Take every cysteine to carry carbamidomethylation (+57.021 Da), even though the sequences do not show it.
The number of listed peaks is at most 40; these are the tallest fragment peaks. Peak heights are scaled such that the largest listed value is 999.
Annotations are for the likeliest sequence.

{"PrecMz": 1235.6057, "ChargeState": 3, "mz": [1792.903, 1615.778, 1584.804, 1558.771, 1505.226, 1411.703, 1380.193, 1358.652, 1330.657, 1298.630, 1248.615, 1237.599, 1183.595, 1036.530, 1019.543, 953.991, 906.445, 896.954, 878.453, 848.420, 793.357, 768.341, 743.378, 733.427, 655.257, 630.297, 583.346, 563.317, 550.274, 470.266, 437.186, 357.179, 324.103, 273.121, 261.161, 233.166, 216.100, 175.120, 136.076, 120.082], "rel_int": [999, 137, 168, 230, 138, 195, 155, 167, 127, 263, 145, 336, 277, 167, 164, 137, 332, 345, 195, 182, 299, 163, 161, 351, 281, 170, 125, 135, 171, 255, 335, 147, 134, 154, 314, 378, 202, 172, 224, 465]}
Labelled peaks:
| m/z | ion |
|---|---|
| 120.08 | immonium F |
| 136.08 | immonium Y |
| 175.12 | y1 |
| 216.10 | internal SQ |
| 233.17 | a2 |
| 261.16 | b2 |
| 273.12 | internal SQG |
| 563.32 | y5 |
| 733.43 | y7 |
| 848.42 | y15++ |
| 896.95 | y16++ |
| 1036.53 | y10 |
| 1183.60 | y11 |
| 1298.63 | y12 |
| 1380.19 | y24++ |
| 1411.70 | y13 |
| 1505.23 | y26++ |
| 1558.77 | y14 |
| 1792.90 | y16 |
Suggested sequence: LFSQGYSYTYDDVIFLPHFIDFSTDAVSLSTR [0.90]
Calculated monoisotopic mass: 3703.7722 Da; Precursor error: +6.2 ppm; Matched intensity: 56%; Backbone bonds with an ion: 13 of 31; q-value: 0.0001; Protein match: Inosine-5'-monophosphate dehydrogenase 2 (At1g16350, Q9SA34); Protein positions: 13-44; Protein's organism: Arabidopsis thaliana; Order not shown by the fragments: L1-F2, S3-Y6, S7-Y8, T9-L16, S23-D25, A26-V27, S28-T31

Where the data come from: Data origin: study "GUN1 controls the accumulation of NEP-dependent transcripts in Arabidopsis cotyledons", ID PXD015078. The sample material stems from Arabidopsis thaliana. Sample conditions: strain: Col-0; genotype: wild type; material: seedlings (cotyledons); treatment: none (no lincomycin); time: 6 days after sowing; extract: soluble protein fraction. Peptides were generated by digestion with trypsin. MS/MS acquired on Q Exactive.